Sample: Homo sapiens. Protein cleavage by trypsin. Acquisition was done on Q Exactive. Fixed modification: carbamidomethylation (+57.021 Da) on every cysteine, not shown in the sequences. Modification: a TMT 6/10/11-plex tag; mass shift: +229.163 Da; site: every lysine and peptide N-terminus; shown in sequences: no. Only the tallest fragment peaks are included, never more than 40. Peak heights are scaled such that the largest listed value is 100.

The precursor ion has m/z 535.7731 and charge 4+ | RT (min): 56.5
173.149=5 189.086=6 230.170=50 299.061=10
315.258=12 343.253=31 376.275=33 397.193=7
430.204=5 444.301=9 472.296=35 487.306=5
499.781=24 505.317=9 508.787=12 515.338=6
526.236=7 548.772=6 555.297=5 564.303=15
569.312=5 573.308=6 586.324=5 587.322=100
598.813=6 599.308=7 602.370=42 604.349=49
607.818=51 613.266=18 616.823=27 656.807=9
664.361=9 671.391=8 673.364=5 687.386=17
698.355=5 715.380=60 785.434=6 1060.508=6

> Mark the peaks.
376.275 y1 +K, 505.317 y2 +E, 602.370 y3 +P, 548.772 y7++, 656.807 y9++ +SE, 343.253 b1 +L, 472.296 b2 +E, 587.322 b3 +D, 715.380 b4 +Q, 487.306 y2-H2O, 671.391 y4-H3PO4, 785.434 y5-H3PO4, 499.781 y7-H3PO4++, 564.303 y8-H3PO4++, 607.818 y9-H3PO4++, 664.361 y10-H3PO4++, 569.312 b3-H2O, 698.355 b4-NH3, 315.258 a1, 444.301 a2, 687.386 a4, 430.204 internal SEGR, 230.170 cleaved tag

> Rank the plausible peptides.
LEDQLSEGRNS(ph)PEK, probability 0.98

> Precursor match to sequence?
Calculated m/z 535.7726 implies an error of +0.8 ppm.